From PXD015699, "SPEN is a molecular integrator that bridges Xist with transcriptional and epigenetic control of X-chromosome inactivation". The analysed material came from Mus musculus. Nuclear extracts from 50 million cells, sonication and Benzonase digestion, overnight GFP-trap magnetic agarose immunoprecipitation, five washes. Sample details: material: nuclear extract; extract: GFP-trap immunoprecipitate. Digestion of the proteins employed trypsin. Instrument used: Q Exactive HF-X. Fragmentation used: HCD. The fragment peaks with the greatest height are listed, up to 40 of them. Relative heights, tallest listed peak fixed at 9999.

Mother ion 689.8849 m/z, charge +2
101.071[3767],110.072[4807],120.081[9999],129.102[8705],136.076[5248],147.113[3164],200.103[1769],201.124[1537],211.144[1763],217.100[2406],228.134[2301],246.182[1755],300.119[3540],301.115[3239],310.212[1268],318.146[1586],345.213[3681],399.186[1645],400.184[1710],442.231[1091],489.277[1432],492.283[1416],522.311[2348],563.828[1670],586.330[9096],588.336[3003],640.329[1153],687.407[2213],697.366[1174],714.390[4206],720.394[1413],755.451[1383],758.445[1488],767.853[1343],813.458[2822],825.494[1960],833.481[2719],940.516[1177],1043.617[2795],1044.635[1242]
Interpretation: FSTPILDLFPTK
Match confidence: 99%
Modified residues: none
Chemical formula: C67H103N13O18
Mass error: +0.6 ppm
Bond coverage: 6 of 11
Protein: Rearranged L-myc fusion sequence (Rlf, A2A7F4)
Taxon: Mus musculus
Stretches of unproven order: F1-T3, P4-I5, D7-L8, P10-T11
Fragment annotation: Imm-F (120.08), y1-18 (129.10), y3 (345.21), y1 (147.11), y5-17 (588.34), y9 (1043.62), y7 (833.48), b2-18 (217.10), y9^2 (522.31), y10-18^2 (563.83), b3-18 (318.15), y4 (492.28), y6 (720.39)